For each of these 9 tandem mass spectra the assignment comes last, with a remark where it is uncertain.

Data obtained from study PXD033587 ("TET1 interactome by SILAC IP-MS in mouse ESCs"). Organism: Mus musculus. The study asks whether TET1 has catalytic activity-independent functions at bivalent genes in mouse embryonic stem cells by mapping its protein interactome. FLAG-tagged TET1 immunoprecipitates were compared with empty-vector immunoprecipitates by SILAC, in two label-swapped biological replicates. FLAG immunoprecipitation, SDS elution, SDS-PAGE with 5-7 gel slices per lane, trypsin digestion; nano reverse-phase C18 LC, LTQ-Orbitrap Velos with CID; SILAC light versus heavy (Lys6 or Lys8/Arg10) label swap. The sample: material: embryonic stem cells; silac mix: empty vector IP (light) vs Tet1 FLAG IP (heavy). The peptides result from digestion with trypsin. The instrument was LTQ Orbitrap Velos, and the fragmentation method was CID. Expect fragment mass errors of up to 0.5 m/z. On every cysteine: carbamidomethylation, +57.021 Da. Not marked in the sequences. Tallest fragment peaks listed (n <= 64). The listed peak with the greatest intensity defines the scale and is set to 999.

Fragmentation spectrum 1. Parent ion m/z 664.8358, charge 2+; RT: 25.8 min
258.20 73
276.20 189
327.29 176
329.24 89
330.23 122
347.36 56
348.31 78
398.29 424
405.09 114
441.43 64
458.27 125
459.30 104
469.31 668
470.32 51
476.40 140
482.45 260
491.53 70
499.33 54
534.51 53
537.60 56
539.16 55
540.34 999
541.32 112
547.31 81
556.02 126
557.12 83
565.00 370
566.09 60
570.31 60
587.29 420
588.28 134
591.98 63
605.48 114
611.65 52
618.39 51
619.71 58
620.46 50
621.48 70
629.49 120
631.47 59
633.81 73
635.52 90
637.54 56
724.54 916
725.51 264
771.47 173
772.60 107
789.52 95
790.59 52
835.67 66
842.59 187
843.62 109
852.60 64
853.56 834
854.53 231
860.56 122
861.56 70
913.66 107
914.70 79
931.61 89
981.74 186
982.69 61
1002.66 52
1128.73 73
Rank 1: EAFQEALAAAGDK[Label:13C(6)15N(2)]
Estimated probability: 99%
Source protein: Thioredoxin (Txn, P10639); Species: Mus musculus; Observed mass: 1327.657 Da; Residues whose order the peaks leave open: E1-A2, A6-L7, G11-K13
Fragment ions: y3 327.29, y4 398.29, y5 469.31, y6 540.34, y8 724.54, y9 853.56, y10 981.74, y10^2 491.53, y11 1128.73, y11^2 565.00, b3 348.31, b4 476.40, b5 605.48, b7 789.52, b8 860.56, b9 931.61, b10 1002.66, y7-H2O 635.52, y9-H2O 835.67, y10-H2O^2 482.45, y11-H2O^2 556.02, b3-H2O 330.23, b4-H2O 458.27, b5-H2O 587.29, b7-H2O 771.47, b8-H2O 842.59, y5 13C 470.32, y6 13C 541.32, y8 13C 725.51, b7-H2O 13C 772.60, b7 13C 790.59, b8-H2O 13C 843.62, y9 13C 854.53, b8 13C 861.56, y10 13C 982.69

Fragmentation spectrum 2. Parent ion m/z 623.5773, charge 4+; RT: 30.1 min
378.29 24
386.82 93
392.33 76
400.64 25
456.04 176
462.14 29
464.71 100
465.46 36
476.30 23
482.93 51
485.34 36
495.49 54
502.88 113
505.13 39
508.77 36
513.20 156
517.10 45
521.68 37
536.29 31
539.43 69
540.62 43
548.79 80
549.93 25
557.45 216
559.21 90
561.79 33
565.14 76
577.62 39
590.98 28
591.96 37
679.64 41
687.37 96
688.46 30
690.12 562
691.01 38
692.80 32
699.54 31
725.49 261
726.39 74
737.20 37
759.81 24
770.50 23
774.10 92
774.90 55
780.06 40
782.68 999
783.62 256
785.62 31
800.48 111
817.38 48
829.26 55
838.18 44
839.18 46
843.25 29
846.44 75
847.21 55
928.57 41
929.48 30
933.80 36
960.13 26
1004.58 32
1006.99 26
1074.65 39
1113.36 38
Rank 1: SNAHYNLQNAFNLAEQHLGLTK[Label:13C(6)15N(2)]
Estimated probability: 90%
Source protein: Spectrin beta chain, non-erythrocytic 1 (Sptbn1, Q62261); Species: Mus musculus; Observed mass: 2490.280 Da; Residues whose order the peaks leave open: S1-Y5, F11-L13, A14-H17, L18-K22
Fragment ions: y5 539.43, y9 1004.58, y9^2 502.88, y12^2 690.12, y13^2 725.49, y14^2 782.68, y17^2 960.13, b6 687.37, b7 800.48, b8 928.57, b8^2 464.71, b10^2 557.45, b6 13C 688.46, b8 13C 929.48

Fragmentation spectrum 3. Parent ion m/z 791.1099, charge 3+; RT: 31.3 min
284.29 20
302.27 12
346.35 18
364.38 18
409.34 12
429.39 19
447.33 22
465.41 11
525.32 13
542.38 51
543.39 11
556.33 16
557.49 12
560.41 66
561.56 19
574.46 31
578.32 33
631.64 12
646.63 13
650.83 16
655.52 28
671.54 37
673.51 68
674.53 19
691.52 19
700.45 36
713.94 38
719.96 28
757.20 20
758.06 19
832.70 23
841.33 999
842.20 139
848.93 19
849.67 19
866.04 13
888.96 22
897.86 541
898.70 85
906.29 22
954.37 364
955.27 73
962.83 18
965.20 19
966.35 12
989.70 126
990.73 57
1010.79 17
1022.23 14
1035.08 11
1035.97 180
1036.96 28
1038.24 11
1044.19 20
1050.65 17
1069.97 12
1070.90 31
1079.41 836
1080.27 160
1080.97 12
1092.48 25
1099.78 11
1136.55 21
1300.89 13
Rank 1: TLSYLLPAIVHINHQPFLER[Label:13C(6)15N(4)]
Estimated probability: 99%
Observed mass: 2370.308 Da; Residues whose order the peaks leave open: T1-L2, P7-I9, V10-Q15, F17-R20
Fragment ions: y4 574.46, y5 671.54, y11^2 700.45, y14^2 841.33, y15^2 897.86, y16^2 954.37, y17^2 1035.97, y18^2 1079.41, y18^3 719.96, b5 578.32, b4-H2O 447.33, b5-H2O 560.41, b6-H2O 673.51, b5-H2O 13C 561.56, b6-H2O 13C 674.53

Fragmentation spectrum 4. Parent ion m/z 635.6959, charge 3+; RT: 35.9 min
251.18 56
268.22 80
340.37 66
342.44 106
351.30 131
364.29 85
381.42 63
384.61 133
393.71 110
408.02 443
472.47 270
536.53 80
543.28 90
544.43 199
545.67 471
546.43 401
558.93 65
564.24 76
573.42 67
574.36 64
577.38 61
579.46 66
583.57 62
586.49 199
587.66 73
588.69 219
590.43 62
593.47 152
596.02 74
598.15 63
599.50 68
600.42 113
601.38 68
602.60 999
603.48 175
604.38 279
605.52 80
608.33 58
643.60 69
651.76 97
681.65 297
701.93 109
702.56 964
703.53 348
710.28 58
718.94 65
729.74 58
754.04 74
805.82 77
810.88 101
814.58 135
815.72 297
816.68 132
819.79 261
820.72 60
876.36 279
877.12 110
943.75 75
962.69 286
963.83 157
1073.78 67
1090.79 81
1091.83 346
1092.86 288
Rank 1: ER[Label:13C(6)15N(4)]PPNPIEFLASYLLK[Label:13C(6)15N(2)]
Estimated probability: 99%
Source protein: Protein dpy-30 homolog (Dpy30, Q99LT0); Species: Mus musculus; Observed mass: 1904.066 Da; Residues whose order the peaks leave open: E1-R2, P3-N5, A11-S12
Fragment ions: y3 381.42, y4 544.43, y6 702.56, y7 815.72, y8 962.69, y9 1091.83, y11^2 651.76, y14^2 805.82, b5 604.38, b6^2 351.30, b7 814.58, b7^2 408.02, b8 943.75, b8^2 472.47, b9 1090.79, b10^2 602.60, b12^2 681.65, b14^2 819.79, b15^2 876.36, b5-H2O 586.49, b13-H2O^2 754.04, y2 or a2 268.22, b5-H2O 13C 587.66, b5 13C 605.52, y6 13C 703.53, y7 13C 816.68, y8 13C 963.83, y9 13C 1092.86

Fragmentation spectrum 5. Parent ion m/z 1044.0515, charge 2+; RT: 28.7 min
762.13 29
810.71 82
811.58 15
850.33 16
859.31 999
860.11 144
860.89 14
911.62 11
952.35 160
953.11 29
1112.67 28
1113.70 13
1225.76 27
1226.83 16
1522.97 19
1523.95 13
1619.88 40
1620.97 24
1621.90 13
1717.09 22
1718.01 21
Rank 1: IAWPPPAELGGSGSALEEGIK[Label:13C(6)15N(2)]
Estimated probability: 90%
Source protein: LIM domain and actin-binding protein 1 (Lima1, Q9ERG0); Species: Mus musculus; Observed mass: 2086.088 Da; Residues whose order the peaks leave open: I1-A2, P6-E8, G10-S12, G13-K21
Fragment ions: y9 911.62, y12 1112.67, y13 1225.76, y16^2 762.13, y17 1619.88, y17^2 810.71, y18 1717.09, y18^2 859.31, y19^2 952.35, y12 13C 1113.70, y13 13C 1226.83, y17 13C 1620.97, y18 13C 1718.01

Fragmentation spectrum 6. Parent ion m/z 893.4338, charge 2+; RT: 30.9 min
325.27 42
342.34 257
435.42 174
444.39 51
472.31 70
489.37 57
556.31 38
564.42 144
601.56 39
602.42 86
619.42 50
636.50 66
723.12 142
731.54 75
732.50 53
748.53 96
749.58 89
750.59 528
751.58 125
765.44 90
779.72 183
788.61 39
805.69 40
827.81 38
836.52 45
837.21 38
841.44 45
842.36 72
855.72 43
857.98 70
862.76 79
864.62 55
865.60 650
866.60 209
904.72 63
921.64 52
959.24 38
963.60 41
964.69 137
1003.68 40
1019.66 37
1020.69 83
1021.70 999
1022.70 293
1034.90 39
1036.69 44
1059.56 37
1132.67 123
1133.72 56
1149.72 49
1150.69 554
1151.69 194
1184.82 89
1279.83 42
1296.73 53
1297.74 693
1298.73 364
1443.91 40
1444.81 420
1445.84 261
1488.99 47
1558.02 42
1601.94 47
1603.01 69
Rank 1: NNLFFEGVDWEHIR[Label:13C(6)15N(4)]
Estimated probability: 99%
Source protein: Serine/threonine-protein kinase 38 (Stk38, Q91VJ4); Species: Mus musculus; Observed mass: 1784.853 Da; Residues whose order the peaks leave open: H12-I13
Fragment ions: y3 435.42, y4 564.42, y5 750.59, y6 865.60, y7 964.69, y8 1021.70, y9 1150.69, y10 1297.74, y11 1444.81, y11^2 723.12, y12 1558.02, y12^2 779.72, y13^2 836.52, b3 342.34, b4 489.37, b5 636.50, b6 765.44, b8 921.64, b9 1036.69, b13 1601.94, y8-H2O 1003.68, y9-H2O 1132.67, y10-H2O 1279.83, b3-NH3 325.27, b4-NH3 472.31, b5-NH3 619.42, b6-NH3 748.53, b9-NH3 1019.66, y5 13C 751.58, y6 13C 866.60, y8 13C 1022.70, y9 13C 1151.69, y10 13C 1298.73, y11 13C 1445.84

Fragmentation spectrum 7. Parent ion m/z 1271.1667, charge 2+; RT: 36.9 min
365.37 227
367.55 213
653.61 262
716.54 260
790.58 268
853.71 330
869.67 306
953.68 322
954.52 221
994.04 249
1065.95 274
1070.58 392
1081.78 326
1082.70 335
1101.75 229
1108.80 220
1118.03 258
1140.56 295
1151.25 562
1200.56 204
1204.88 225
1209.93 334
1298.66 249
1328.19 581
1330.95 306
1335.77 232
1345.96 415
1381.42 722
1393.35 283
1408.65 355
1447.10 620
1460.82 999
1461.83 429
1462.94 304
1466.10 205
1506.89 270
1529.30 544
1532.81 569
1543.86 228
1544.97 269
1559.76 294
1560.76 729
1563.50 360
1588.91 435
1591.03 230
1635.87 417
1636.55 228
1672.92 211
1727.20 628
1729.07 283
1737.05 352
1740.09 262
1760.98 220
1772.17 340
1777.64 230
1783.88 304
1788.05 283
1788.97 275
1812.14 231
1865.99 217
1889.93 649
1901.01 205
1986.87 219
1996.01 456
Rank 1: LANQLLTDLVDDNYFYLFDLK[Label:13C(6)15N(2)]
Estimated probability: 80%
Observed mass: 2540.319 Da
Fragment ions: y7 953.68, y10 1345.96, y11 1460.82, y12 1559.76, y13 1672.92, y14 1788.05, b6 653.61, b8 869.67, b10 1081.78, b14 1588.91, y3-H2O 365.37, y7 13C 954.52, y11 13C 1461.83, y14 13C 1788.97

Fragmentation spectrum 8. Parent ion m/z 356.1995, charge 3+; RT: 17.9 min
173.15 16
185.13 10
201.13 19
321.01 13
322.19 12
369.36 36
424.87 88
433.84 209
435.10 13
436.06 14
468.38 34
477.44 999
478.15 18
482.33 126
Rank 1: LSETSIK[Label:13C(6)15N(2)]DR[Label:13C(6)15N(4)]
Estimated probability: 99%
Source protein: LIM domain and actin-binding protein 1 (Lima1, Q9ERG0); Species: Mus musculus; Observed mass: 1065.577 Da; Residues whose order the peaks leave open: T4-R9
Fragment ions: y6^2 369.36, y7^2 433.84, y8^2 477.44, y7-H2O^2 424.87, y8-H2O^2 468.38

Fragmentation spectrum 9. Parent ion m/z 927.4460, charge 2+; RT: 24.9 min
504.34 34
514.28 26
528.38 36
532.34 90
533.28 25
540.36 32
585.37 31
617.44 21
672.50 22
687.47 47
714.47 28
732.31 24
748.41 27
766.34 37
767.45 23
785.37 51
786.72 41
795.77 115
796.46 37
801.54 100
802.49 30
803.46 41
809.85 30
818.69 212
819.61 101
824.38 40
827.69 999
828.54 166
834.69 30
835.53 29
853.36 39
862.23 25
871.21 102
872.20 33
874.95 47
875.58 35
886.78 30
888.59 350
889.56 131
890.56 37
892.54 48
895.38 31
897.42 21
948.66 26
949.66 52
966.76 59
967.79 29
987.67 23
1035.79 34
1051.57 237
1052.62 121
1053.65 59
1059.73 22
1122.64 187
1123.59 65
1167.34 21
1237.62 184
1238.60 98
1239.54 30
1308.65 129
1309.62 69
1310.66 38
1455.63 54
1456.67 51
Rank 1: ISPTFADAYSNM[Oxidation]GNTLK[Label:13C(6)15N(2)]
Estimated probability: 99%
Source protein: UDP-N-acetylglucosamine--peptide N-acetylglucosaminyltransferase 110 kDa subunit (Ogt, Q8CGY8); Species: Mus musculus; Observed mass: 1852.877 Da; Residues whose order the peaks leave open: P3-F5, G13-K17
Fragment ions: y5 540.36, y6 687.47, y7 801.54, y8 888.59, y9 1051.57, y10 1122.64, y11 1237.62, y12 1308.65, y15^2 827.69, y16^2 871.21, b6 617.44, b8 803.46, y15-H2O^2 818.69, b5-H2O 528.38, b7-H2O 714.47, y7 13C 802.49, y8 13C 889.56, y9 13C 1052.62, y10 13C 1123.59, y11 13C 1238.60, y12 13C 1309.62